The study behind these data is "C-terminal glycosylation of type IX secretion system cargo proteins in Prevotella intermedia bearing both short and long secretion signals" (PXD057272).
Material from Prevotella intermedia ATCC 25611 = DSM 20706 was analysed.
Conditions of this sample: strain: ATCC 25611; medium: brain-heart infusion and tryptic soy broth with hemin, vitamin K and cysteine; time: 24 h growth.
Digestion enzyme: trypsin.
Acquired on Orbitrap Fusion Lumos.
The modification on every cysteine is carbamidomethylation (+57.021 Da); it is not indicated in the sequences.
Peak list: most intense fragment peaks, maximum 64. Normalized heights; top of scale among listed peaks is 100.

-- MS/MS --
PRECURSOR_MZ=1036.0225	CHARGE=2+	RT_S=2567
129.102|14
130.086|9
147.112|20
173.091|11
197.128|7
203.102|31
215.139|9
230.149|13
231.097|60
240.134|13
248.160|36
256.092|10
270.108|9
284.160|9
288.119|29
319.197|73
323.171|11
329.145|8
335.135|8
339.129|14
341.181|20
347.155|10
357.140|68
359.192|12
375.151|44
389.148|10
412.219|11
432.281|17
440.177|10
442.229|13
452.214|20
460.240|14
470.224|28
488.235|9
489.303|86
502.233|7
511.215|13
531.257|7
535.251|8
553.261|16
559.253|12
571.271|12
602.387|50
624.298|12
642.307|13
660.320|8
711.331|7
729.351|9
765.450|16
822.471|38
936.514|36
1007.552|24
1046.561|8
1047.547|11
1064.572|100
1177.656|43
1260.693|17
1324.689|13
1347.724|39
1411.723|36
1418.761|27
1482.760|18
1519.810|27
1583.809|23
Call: TEGSITASM(ox)LGANGYLGIATK
Confidence: confident
Intensity explained: 83% | Bonds covered: 19 of 20 | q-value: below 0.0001
Ions assigned:
129.102 → y1-H2O
130.086 → y1-NH3
147.112 → y1
173.091 → internal-TA
197.128 → internal-IT-H2O
203.102 → a2
215.139 → internal-IT
230.149 → y2-H2O
231.097 → b2
248.160 → y2
270.108 → b3-H2O
288.119 → b3
319.197 → y3
335.135 → internal-NGY
347.155 → a4
357.140 → b4-H2O
359.192 → internal-GSIT
375.151 → b4
432.281 → y4
460.240 → a5
470.224 → b5-H2O
488.235 → b5
489.303 → y5
571.271 → b6-H2O
602.387 → y6
642.307 → b7-H2O
660.320 → b7
765.450 → y7
822.471 → y8
936.514 → y9
1007.552 → y10
1046.561 → y11-H2O
1047.547 → y11-NH3
1064.572 → y11
1177.656 → y12
1260.693 → y13-CH4SO
1324.689 → y13
1347.724 → y14-CH4SO
1411.723 → y14
1418.761 → y15-CH4SO
1482.760 → y15
1519.810 → y16-CH4SO
1583.809 → y16